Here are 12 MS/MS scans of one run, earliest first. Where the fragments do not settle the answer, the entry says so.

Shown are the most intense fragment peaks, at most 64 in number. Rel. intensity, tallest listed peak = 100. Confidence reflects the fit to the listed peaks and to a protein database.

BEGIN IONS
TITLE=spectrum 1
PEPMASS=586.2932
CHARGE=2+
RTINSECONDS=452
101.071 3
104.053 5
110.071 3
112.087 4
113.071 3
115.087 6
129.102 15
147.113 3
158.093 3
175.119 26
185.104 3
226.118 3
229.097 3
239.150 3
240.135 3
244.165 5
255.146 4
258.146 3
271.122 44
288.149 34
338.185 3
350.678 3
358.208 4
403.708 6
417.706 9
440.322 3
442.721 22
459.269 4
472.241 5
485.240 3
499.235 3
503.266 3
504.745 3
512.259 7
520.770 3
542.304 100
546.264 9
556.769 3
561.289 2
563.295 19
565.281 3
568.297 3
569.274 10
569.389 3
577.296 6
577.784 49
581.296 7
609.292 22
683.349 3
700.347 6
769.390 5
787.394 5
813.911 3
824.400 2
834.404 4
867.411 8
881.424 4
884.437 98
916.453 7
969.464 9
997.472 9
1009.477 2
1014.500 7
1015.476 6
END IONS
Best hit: not identified

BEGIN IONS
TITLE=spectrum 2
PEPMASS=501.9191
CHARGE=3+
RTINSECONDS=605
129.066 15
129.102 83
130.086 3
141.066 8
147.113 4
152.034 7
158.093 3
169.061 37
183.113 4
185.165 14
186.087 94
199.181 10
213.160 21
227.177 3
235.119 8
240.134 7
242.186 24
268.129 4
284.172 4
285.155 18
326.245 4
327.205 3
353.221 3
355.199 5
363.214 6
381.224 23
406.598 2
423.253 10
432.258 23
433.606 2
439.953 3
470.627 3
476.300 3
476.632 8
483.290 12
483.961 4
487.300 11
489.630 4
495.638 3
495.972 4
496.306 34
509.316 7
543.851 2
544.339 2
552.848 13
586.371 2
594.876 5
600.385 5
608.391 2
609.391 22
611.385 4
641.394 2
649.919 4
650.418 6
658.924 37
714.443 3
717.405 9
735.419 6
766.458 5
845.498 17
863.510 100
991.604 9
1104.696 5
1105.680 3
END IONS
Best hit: not identified
Part of the spectrum fits: GQVIIKPGTVKPHK, 3+, precursor 501.31. Ions: y1 147.113, b2 186.087, y2 284.172, b3 285.155, y3 381.224, y4 509.316, y5 608.391, y7 766.458, y8 863.510, y9 991.604, y10 1104.696

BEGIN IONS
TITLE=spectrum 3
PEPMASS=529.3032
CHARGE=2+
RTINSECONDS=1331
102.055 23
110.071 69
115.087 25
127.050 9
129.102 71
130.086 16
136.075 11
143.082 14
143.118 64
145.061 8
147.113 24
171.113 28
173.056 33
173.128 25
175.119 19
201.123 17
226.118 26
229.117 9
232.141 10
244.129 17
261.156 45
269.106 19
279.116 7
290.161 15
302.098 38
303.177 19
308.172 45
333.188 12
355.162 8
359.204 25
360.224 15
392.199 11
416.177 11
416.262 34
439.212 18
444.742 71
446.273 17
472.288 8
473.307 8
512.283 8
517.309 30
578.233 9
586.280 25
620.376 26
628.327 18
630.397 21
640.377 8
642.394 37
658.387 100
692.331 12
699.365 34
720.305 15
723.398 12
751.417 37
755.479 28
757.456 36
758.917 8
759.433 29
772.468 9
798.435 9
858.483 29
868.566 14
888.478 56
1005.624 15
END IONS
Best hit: unknown
Part of the spectrum fits: AADTSHHIIGLIPSR, 3+, precursor 529.96. Ions: b2 143.082, y1 175.119, y3 359.204, y4 472.288, y6 642.394, b7 720.305, y7 755.479, y8 868.566, y9 1005.624

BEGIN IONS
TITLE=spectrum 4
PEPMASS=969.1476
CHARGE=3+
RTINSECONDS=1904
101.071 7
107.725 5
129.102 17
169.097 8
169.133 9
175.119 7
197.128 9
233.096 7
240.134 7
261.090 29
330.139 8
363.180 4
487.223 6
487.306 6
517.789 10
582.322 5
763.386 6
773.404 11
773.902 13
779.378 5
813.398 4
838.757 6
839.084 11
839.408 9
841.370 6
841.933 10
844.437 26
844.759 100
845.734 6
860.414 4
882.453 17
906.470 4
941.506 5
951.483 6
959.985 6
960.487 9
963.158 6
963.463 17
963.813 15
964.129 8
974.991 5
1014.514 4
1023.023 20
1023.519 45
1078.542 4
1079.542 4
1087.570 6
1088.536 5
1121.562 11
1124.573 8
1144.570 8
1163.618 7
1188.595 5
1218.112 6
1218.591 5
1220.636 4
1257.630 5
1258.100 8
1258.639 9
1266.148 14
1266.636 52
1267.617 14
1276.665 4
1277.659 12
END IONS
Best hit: MEIPFNQPH(ox)LHGPELDYIRDAIQR (0.40); MEIPFNQPHLH(ox)GPELDYIRDAIQR (0.20); MEIPFNQPHQHGPELDYIRDAIQR isolated at M+1 (0.20); something else (0.20)
What each peak is under the best match:
101.071	imm(Q)
175.119	y1
233.096	a2
261.090	b2
487.306	y4
517.789	y8++
773.404	y13++
773.902	y13++ 13C
841.933	y14++
844.759	y21+++
882.453	y22+++
963.158	precursor-H2O+++
963.463	precursor-NH3+++
974.991	y16++
1014.514	y17-H2O++
1023.519	y17++
1078.542	y18-H2O++
1087.570	y18++
1144.570	y19++
1218.112	y20++
1257.630	y21-H2O++
1266.636	y21++

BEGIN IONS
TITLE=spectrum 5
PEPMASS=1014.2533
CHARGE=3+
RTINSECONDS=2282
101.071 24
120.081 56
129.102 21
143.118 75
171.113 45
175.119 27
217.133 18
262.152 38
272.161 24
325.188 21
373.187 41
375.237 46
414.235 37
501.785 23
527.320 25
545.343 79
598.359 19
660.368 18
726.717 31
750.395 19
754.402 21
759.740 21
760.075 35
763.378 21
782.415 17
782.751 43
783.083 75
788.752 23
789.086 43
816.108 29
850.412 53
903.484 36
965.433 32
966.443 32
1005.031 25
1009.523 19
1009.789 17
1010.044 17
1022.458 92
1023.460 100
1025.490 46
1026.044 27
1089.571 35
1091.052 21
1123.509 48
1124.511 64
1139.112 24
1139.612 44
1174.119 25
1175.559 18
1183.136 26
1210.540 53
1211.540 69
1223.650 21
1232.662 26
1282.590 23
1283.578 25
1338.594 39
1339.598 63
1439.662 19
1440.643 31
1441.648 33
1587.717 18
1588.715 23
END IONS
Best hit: no reliable match
Part of the spectrum fits: AVTAALAKIAEAEHEKGNPFQVSVFTGASTGDSCDGILSR, 4+, precursor 1012.76. Ions: b2 171.113, y1 175.119, y2 262.152, b3 272.161, y3 375.237, b5 414.235, b6 527.320, y5 545.343, b7 598.359, y6 660.368, y7 763.378, y8 850.412, y9 965.433, y10 1022.458, y11 1123.509, y12 1210.540, y14 1338.594

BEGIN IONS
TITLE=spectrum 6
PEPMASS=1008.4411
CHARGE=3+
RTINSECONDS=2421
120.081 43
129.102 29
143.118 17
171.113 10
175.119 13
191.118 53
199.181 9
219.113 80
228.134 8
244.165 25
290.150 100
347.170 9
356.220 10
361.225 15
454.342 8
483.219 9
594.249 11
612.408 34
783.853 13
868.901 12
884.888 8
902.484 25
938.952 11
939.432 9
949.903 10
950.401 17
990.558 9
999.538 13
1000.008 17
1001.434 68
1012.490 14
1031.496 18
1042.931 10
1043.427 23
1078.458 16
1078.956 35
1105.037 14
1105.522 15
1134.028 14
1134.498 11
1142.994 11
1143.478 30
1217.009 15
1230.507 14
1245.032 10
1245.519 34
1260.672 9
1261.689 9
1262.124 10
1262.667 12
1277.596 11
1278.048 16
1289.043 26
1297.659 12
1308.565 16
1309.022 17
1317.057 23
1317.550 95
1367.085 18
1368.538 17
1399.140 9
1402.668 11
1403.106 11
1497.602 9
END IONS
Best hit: unassigned

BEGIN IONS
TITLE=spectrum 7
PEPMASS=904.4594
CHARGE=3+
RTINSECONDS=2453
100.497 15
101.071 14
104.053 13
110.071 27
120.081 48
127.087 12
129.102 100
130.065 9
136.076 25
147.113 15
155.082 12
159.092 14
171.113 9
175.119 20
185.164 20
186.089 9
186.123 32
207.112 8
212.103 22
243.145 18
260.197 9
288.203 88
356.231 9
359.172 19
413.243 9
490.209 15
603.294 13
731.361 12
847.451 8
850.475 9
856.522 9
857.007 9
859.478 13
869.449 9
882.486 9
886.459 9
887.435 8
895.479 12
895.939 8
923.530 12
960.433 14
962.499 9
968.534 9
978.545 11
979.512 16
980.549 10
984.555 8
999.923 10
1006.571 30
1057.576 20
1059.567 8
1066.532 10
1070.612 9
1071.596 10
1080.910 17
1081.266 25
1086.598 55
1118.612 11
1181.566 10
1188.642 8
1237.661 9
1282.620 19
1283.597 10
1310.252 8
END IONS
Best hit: no peptide assigned

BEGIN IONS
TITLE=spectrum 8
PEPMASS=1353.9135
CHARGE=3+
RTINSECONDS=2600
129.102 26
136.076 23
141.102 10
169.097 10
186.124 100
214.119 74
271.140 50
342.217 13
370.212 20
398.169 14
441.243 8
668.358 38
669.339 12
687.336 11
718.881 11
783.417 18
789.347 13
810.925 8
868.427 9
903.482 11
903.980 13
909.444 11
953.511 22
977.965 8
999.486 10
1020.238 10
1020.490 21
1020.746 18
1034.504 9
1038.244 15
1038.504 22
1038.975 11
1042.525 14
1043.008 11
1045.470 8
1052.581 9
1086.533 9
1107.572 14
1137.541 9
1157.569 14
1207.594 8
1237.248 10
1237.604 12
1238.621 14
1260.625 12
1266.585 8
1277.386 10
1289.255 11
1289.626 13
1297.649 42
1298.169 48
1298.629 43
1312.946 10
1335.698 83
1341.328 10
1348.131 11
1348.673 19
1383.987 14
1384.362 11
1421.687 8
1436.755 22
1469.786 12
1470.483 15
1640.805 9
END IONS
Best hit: none found

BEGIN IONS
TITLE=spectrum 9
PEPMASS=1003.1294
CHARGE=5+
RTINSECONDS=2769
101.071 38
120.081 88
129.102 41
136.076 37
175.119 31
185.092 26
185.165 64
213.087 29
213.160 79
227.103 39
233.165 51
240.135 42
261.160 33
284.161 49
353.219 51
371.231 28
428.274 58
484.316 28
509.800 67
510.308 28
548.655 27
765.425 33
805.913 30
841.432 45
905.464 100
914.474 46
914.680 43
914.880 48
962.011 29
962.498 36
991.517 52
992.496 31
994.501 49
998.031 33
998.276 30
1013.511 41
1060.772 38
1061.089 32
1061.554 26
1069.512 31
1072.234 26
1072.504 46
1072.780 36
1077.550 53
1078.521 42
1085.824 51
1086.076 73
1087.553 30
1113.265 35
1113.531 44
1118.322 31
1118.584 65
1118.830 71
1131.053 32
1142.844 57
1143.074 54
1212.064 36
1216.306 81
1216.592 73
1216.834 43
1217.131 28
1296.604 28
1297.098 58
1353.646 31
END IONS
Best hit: no peptide assigned

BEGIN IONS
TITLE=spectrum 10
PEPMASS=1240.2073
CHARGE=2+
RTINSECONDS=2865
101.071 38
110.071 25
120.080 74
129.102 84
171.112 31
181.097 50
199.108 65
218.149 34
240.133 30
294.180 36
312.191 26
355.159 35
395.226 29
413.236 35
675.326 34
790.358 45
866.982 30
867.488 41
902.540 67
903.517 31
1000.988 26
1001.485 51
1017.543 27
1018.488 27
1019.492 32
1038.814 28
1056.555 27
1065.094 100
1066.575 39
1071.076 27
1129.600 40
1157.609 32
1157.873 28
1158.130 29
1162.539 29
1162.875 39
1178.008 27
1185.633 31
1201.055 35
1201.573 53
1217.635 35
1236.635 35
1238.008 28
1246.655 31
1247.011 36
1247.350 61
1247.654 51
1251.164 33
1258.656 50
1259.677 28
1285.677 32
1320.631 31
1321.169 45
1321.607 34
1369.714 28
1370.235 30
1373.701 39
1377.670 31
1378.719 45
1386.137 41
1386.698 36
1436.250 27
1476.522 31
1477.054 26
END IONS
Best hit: unassigned

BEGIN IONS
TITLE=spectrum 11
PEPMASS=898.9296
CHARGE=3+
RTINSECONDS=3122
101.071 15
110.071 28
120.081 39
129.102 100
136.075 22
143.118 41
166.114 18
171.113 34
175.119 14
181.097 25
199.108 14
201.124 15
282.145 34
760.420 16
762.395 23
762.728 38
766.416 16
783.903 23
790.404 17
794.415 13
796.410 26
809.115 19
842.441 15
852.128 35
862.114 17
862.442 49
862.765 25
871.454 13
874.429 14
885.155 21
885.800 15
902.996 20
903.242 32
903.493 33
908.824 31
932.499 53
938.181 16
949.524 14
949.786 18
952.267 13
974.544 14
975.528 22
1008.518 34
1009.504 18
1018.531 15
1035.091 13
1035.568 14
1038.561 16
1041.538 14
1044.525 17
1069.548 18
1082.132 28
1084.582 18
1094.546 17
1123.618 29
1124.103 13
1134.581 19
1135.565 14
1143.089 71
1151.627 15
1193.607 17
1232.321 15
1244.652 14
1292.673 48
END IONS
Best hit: no peptide assigned

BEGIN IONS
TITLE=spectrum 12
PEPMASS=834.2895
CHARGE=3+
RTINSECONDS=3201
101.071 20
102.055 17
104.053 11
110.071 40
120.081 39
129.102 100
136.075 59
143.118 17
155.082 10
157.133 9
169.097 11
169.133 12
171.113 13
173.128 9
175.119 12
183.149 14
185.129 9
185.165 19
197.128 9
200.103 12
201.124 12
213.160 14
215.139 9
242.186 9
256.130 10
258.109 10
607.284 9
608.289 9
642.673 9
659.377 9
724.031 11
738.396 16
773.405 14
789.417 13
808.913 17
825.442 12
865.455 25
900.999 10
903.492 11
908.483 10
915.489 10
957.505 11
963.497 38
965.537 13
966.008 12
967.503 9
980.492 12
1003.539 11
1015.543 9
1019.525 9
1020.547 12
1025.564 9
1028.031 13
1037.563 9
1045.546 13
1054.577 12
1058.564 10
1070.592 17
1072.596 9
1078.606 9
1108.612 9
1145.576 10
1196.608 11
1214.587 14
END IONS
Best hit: none found

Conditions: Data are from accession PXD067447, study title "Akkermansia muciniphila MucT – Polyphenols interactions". In terms of species, the sample is from Akkermansia muciniphila ATCC BAA-835. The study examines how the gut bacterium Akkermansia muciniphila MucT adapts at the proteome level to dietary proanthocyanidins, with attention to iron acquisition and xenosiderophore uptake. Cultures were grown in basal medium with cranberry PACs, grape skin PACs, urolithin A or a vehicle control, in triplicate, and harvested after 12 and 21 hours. Sample conditions: strain: MucT (ATCC BAA-835); material: cells; medium: basal medium; treatment: vehicle control; time: 21 h. The digestion used trypsin. Fragmentation was carried out by HCD, with Orbitrap Exploris 480 as the instrument.